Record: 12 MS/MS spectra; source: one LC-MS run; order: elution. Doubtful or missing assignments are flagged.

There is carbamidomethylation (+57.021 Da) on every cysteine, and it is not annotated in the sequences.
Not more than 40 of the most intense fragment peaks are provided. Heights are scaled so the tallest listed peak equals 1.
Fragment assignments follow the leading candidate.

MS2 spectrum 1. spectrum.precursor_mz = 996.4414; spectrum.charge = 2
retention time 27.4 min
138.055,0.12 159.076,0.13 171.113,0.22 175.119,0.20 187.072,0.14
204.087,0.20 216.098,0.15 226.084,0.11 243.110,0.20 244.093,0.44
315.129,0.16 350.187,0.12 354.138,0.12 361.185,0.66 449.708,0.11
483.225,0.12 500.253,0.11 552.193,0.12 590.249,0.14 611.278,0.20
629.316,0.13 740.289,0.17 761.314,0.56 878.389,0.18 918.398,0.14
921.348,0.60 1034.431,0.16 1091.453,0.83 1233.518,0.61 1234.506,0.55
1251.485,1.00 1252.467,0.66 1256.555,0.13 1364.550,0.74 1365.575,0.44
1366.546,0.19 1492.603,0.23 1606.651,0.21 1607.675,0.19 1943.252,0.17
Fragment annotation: y11 = 1251.49; y10 = 1091.45; y12 = 1364.55; y3 = 361.19; y8 = 921.35; y7 = 761.31; y13 = 1492.60; b2 = 171.11; y14 = 1606.65; b6-NH3 = 611.28; y1 = 175.12; QN internal = 243.11; y9 = 1034.43; SQ internal = 216.10; y5 = 590.25; GE internal = 187.07; AS internal = 159.08; b5-NH3 = 483.23; b5 = 500.25
Suggested sequence: VASQNQLCGLCGNNDGER
Estimated probability: 99%
Chemical formula: C76H126N28O31S2

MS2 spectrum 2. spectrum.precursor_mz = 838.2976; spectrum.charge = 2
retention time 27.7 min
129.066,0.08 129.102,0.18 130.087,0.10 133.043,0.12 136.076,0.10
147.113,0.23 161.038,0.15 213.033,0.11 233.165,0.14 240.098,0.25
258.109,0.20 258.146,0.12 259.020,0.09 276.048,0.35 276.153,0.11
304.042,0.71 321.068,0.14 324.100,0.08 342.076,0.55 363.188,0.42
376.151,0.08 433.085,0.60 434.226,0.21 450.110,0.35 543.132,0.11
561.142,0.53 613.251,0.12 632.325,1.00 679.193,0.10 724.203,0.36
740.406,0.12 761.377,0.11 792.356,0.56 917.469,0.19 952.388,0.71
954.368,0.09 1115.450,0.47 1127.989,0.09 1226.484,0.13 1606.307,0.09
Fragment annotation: y6 = 632.33; y8 = 952.39; y7 = 792.36; b4 = 561.14; y9 = 1115.45; y3 = 363.19; b5 = 724.20; b3 = 450.11; y1 = 147.11; y4 = 434.23; y1-H2O = 129.10; b2 = 321.07; y10 = 1226.48; y2-H2O = 258.15; a1 = 133.04; y2 = 276.15; b4-H2O = 543.13; imm(Y) = 136.08; y1-NH3 = 130.09; YC internal = 324.10
Suggested sequence: CCEQ[Ammonia-loss]YCCPTASEK
Estimated probability: 75%

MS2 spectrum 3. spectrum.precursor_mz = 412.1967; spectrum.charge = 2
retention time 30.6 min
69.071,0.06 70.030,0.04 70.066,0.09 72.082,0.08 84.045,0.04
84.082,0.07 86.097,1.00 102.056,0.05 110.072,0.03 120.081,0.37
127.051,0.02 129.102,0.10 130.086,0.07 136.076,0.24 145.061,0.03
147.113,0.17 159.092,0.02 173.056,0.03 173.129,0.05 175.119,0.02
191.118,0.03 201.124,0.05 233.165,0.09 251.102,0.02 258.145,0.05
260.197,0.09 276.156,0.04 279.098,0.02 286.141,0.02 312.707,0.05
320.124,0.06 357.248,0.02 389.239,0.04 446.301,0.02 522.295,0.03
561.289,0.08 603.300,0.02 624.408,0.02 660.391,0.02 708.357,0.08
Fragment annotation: imm(L/I) = 86.10; imm(F) = 120.08; y1 = 147.11; y1-H2O = 129.10; y6 = 708.36; imm(K-NH3) = 84.08; y1-NH3 = 130.09; b3 = 320.12; imm(E) = 102.06; y2-H2O = 258.15; y3 = 389.24; y2 = 276.16; imm(E-H2O) = 84.05; b2 = 173.06; a2 = 145.06
Suggested sequence: DGFDLEK
Estimated probability: 99%
Chemical formula: C36H54N8O14

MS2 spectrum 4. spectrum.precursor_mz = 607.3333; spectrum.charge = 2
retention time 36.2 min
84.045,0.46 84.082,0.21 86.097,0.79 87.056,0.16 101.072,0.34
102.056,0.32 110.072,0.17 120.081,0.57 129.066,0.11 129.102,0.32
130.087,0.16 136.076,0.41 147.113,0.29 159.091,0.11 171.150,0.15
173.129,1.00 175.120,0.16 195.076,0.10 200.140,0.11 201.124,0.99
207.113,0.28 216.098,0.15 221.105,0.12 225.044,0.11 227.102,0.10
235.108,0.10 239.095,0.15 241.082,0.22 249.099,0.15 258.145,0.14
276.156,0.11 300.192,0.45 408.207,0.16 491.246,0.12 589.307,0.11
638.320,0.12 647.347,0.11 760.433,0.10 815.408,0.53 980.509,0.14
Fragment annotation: a2 = 173.13; b2 = 201.12; y6 = 815.41; imm(Q-NH3) = 84.05; b3 = 300.19; imm(Q) = 101.07; y1-H2O = 129.10; y1 = 147.11; imm(K-NH3) = 84.08; y1-NH3 = 130.09; y6²⁺ = 408.21; y2-H2O = 258.15; imm(W) = 159.09; y2 = 276.16
Suggested sequence: TVVVPQWQQ[Deamidated]K
Estimated probability: 55%
Other contenders: TVVVPQ[Deamidated]WQQK (40%)
The fragments leave the site open.

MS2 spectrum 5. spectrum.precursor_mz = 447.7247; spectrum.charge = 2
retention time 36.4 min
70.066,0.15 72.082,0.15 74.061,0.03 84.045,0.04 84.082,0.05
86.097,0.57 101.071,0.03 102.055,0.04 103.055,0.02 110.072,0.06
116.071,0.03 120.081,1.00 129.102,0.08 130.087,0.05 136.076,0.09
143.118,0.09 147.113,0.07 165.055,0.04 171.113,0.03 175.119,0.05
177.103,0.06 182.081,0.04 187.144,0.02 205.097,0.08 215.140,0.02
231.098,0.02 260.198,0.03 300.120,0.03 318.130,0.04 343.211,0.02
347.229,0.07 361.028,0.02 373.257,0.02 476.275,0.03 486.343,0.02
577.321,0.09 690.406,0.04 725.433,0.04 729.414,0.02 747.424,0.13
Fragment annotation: imm(L/I) = 86.10; y5 = 577.32; y1-H2O = 129.10; y1 = 147.11; y3 = 347.23; imm(K-NH3) = 84.08; y1-NH3 = 130.09; imm(E-H2O) = 84.05; imm(E) = 102.06; b3 = 318.13; y4 = 476.28; y2 = 260.20; imm(T) = 74.06; b3-H2O = 300.12
Suggested sequence: SETTESLK
Estimated probability: 90%
Chemical formula: C36H63N9O17

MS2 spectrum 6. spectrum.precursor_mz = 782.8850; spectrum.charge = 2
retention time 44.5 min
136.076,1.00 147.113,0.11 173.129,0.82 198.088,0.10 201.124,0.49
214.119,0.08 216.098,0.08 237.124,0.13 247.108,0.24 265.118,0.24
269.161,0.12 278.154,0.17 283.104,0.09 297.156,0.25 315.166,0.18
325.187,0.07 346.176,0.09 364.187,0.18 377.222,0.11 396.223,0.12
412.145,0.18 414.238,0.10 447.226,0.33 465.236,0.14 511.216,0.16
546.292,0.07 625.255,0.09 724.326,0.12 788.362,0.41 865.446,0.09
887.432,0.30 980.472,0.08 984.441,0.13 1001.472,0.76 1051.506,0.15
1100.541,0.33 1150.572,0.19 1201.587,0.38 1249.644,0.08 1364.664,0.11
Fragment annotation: imm(Y) = 136.08; a2 = 173.13; y9 = 1001.47; b2 = 201.12; y7 = 788.36; y11 = 1201.59; y10 = 1100.54; b4-H2O = 447.23; y8 = 887.43; TVN-H2O internal = 297.16; YT-H2O internal = 247.11; YT internal = 265.12; TVN internal = 315.17; NGQ[Ammonia-loss]E internal = 412.15; b3 = 364.19; y2 = 278.15; b4 = 465.24; YT-CO internal = 237.12; y9-NH3 = 984.44; y12 = 1364.66; y1 = 147.11; y3 = 377.22; TVNV internal = 414.24; b3-H2O = 346.18; NGQ[Ammonia-loss] internal = 283.10; VN internal = 214.12; b5-H2O = 546.29
Suggested sequence: SLYTVNVNGQ[Ammonia-loss]EVMK
Estimated probability: 50%
Other contenders: SLYTVNVN[Ammonia-loss]GQEVMK (20%)
The fragments leave the site open.

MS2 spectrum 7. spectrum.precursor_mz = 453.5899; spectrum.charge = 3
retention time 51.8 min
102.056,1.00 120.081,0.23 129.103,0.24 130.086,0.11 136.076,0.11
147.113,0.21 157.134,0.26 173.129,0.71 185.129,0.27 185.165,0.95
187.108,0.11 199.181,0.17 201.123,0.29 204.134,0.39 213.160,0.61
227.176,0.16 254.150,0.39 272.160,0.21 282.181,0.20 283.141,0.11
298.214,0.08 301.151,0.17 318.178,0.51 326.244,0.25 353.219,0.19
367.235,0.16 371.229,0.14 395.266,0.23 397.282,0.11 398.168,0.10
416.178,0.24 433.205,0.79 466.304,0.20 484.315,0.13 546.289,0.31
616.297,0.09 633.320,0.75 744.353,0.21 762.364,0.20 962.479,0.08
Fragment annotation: imm(E) = 102.06; a2 = 185.17; y4 = 433.21; y6 = 633.32; SL-CO internal = 173.13; b2 = 213.16; y3 = 318.18; LAS-H2O internal = 254.15; y2 = 204.13; y5 = 546.29; SL internal = 201.12; LA internal = 185.13; LA-CO internal = 157.13; b3 = 326.24; y1-H2O = 129.10; y4-NH3 = 416.18; y1 = 147.11; LAS internal = 272.16; y7-H2O = 744.35; y7 = 762.36; b5-H2O = 466.30; y3-NH3 = 301.15; IL-CO internal = 199.18; IL internal = 227.18; b5 = 484.32; y1-NH3 = 130.09; y2-NH3 = 187.11; b4 = 397.28; y6-NH3 = 616.30; ILA internal = 298.21; y9 = 962.48
Suggested sequence: VILASLESLDNGK
Estimated probability: 99%
Chemical formula: C59H103N15O21

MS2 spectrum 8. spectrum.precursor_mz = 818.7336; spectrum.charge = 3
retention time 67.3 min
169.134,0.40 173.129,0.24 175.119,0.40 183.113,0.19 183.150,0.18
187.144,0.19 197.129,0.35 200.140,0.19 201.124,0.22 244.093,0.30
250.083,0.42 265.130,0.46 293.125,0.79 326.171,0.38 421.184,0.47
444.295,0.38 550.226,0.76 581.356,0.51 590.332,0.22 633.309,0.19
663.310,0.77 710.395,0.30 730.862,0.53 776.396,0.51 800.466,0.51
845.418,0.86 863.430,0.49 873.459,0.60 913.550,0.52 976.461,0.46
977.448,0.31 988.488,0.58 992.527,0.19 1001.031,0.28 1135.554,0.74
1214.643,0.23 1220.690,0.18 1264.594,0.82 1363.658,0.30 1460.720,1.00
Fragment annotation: y12 = 1460.72; b7-H2O = 845.42; y10 = 1264.59; b2 = 293.13; b5 = 663.31; b4 = 550.23; y9 = 1135.55; y7 = 873.46; y8 = 988.49; y12²⁺ = 730.86; b6 = 776.40; y5 = 581.36; b7 = 863.43; b3 = 421.18; a2 = 265.13; b8-H2O = 976.46; PV-CO internal = 169.13; y1 = 175.12; y4 = 444.30; PVE internal = 326.17; PV internal = 197.13; b8-NH3 = 977.45; y6 = 710.40; y11 = 1363.66; LS-CO internal = 173.13; LS internal = 201.12; LS-H2O internal = 183.11
Suggested sequence: [Delta:H(2)C(2)]-EHQELLSMPVEFDYEHGLVR
Estimated probability: 85%

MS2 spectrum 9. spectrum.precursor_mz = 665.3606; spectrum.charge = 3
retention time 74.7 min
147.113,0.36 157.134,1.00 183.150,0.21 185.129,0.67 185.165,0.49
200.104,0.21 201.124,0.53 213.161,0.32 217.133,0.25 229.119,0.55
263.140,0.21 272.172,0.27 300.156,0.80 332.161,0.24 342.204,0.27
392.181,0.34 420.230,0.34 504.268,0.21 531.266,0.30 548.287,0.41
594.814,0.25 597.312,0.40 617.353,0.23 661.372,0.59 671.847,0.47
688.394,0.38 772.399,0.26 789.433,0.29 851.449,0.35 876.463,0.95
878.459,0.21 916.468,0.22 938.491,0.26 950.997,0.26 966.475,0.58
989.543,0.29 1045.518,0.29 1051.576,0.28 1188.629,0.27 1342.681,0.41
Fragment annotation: a2 = 157.13; y7 = 876.46; b3 = 300.16; b2 = 185.13; y5 = 661.37; LD internal = 229.12; LS internal = 201.12; y4 = 548.29; y1 = 147.11; y3 = 420.23; DIY internal = 392.18; y4-NH3 = 531.27; y8 = 989.54; y6 = 789.43; LDI internal = 342.20; y6-NH3 = 772.40; YV internal = 263.14
Suggested sequence: ALDIYVQTTLSQLQCIK
Estimated probability: 99%
Chemical formula: C88H148N22O28S

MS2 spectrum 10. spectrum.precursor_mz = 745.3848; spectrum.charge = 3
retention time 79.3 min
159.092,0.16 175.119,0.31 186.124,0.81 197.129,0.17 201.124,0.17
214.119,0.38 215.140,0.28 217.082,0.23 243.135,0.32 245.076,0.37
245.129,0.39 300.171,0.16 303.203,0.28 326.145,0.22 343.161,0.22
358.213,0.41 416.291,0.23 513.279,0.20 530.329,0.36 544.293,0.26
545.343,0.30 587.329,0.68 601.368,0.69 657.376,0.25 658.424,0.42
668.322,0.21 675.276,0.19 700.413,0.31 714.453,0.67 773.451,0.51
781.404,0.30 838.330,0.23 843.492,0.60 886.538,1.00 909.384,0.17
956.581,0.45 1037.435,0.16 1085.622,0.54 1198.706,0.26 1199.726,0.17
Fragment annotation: y8 = 886.54; y7 = 773.45; y6 = 658.42; b2 = 245.08; y1 = 175.12; y5 = 545.34; a2 = 217.08; PNN internal = 326.15; b8 = 909.38
Suggested sequence: DETSFVETPNNILDLSIAVR isolated at M+1
Estimated probability: 85%
Chemical formula: C97H157N25O35

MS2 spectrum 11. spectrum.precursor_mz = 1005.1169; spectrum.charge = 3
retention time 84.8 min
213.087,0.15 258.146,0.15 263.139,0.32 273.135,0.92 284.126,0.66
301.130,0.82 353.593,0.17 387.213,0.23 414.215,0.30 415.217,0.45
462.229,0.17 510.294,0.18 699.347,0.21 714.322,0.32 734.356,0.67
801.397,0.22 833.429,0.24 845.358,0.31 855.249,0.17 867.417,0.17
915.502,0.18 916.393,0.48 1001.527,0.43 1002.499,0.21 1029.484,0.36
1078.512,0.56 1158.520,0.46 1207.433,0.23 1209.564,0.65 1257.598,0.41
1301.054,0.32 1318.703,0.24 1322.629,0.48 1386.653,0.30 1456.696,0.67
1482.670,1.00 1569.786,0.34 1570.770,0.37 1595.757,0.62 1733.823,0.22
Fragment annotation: a2 = 273.14; b2 = 301.13; y13 = 1456.70; y8 = 916.39; y10 = 1158.52; y11 = 1257.60; y9 = 1029.48; y14 = 1569.79; y6 = 714.32; y7 = 845.36; b3 = 414.22; y4 = 462.23; LSG internal = 258.15
Suggested sequence: NWLSGDNDACFYLAQVEIAMHDEASR isolated at M+1
Estimated probability: 85%
Other contenders: NWLSGDNDACFYLAQ[Deamidated]VEIAMHDEASR (5%)
The extra dalton could be deamidation or an isotope peak.
Chemical formula: C129H190N36O44S2

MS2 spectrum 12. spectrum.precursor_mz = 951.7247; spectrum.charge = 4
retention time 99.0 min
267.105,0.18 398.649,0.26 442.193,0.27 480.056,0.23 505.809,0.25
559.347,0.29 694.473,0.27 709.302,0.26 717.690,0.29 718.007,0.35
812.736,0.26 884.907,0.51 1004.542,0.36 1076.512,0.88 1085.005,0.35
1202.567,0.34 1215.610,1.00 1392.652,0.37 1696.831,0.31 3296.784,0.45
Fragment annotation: y11 = 1215.61; b19-NH3²⁺ = 1076.51; b16²⁺ = 884.91; b19²⁺ = 1085.01; y5 = 559.35
Suggested sequence: PPFKPEDGDSAHTFLEWLTYAALPDSDEIAEVIK isolated at M+2
Estimated probability: 45%
Other contenders: KPPFPEDGDSAHTFLEWLTYAALPDSDEIAEVIK isolated at M+2 (15%)
Another sequence also explains some of the peaks.

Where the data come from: The runs appear to be proteomic (1 µg total) injections of what may be sand samples, possibly extracted with acetic acid. They fall into two groups (e1 and e2) with three runs each. Enzyme used for proteolysis: trypsin. The technique used to fragment the peptides was HCD.